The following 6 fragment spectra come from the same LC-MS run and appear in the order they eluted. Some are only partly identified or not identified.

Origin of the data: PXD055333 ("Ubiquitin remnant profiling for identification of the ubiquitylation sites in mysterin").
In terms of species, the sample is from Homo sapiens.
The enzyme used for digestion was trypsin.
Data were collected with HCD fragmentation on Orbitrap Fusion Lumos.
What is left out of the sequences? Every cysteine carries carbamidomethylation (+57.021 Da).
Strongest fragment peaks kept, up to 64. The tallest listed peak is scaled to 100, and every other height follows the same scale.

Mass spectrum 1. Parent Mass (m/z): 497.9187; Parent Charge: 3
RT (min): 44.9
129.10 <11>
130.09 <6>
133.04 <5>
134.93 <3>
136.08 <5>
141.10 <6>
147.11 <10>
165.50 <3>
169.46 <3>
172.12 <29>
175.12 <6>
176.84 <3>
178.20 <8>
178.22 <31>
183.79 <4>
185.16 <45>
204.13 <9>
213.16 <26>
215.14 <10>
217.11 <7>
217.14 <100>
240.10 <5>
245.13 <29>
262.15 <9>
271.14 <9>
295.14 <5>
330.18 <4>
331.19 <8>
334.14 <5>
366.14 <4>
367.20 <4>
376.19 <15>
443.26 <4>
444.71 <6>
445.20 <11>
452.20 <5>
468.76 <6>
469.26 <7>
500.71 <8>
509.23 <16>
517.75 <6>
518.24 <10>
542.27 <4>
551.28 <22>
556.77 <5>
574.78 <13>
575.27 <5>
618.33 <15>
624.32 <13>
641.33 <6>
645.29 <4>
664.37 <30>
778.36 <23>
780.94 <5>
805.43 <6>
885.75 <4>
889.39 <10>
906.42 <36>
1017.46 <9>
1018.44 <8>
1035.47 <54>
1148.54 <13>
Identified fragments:
175.12: y1 +R
262.15: y2 +S
376.19: y3 +N
618.33: y4 +K[GG]
778.36: y5 +C
906.42: y6 +Q
1035.47: y7 +E
518.24: y7++
1148.54: y8 +I
574.78: y8++
624.32: y9++ +V
245.13: b2 +ML
889.39: y6-NH3
444.71: y6-H2O++
445.20: y6-NH3++
1017.46: y7-H2O
1018.44: y7-NH3
509.23: y7-H2O++
217.14: a2
185.16: internal-LV-CO
213.16: internal-LV
133.04: Imm-C(cam)
Putative peptide: MLVIEQCK[GG]NSR [confident, 99%]

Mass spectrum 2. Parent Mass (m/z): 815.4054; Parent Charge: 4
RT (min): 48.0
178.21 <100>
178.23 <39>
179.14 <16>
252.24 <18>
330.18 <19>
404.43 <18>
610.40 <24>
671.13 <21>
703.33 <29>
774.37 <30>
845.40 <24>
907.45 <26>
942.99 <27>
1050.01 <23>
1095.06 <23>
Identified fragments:
703.33: y6
774.37: y7 +A
845.40: y8 +A
Putative peptide: KESKEEETSIDVAGKPNEVTK[GG]AAESPDQK [unlikely, 25%]; alternatively K[GG]ESKEEETSIDVAGKPNEVTKAAESPDQK [unlikely, 10%]; alternatively KESK[GG]EEETSIDVAGKPNEVTKAAESPDQK [unlikely, 10%]; alternatively KESKEEETSIDVAGK[GG]PNEVTKAAESPDQK [unlikely, 10%]; alternatively other [possible, 45%]

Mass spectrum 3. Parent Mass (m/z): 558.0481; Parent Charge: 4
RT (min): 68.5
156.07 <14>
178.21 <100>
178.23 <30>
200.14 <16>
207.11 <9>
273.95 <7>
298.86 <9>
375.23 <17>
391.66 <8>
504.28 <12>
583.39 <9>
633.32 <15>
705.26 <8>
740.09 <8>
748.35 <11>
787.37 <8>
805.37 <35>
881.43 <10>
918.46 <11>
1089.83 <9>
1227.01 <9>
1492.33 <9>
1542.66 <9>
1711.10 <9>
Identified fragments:
375.23: y3 +TVR
504.28: y4 +E
633.32: y5 +E
748.35: y6 +D
805.37: y7 +G
918.46: y8 +L
200.14: a2
Putative peptide: NLK[GG]PIKPMQFLGDEETVR [possible, 45%]; alternatively NLKPIK[GG]PMQFLGDEETVR [possible, 45%]

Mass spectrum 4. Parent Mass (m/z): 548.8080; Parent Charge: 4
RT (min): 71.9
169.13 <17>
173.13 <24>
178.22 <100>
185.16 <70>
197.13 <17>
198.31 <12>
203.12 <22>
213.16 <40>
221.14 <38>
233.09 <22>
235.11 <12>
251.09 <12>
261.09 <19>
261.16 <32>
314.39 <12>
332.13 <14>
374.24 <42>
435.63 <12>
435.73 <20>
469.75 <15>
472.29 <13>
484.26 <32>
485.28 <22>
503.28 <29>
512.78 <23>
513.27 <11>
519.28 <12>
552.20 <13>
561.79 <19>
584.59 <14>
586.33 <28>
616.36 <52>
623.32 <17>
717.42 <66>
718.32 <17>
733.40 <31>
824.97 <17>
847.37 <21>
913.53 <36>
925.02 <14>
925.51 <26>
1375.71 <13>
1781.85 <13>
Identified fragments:
261.16: y3 +GGK
374.24: y4 +L
503.28: y5 +E
616.36: y6 +L
717.42: y7 +T
913.53: y9 +PV
824.97: y15++
925.02: y17++ +EA
213.16: b2 +IV
485.28: y5-H2O
185.16: a2
332.13: internal-MEA
925.51: y17++ 13C
Putative peptide: IVMEAAAK[GG]HLTPVTLELGGK [probable, 90%]

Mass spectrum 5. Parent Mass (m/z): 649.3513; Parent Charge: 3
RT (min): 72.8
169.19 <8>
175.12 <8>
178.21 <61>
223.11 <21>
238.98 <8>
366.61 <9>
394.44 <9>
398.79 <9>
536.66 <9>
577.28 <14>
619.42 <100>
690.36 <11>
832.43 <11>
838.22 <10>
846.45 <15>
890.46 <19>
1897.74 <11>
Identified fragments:
175.12: y1 +R
577.28: y4 +ELC
690.36: y5 +L
890.46: y7 +SL
Putative peptide: ALAK[GG]TGAESISLLELCR [probable, 90%]

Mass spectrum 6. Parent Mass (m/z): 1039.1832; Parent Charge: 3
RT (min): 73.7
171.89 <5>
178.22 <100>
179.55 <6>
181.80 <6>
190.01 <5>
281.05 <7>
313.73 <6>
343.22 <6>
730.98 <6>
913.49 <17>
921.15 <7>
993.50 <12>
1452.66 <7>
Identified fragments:
993.50: y9
1452.66: y13
913.49: b8
Putative peptide: ALNRPPTYPTK[GG]YFGCELGAQTQFDVK [possible, 60%]; alternatively other [possible, 40%]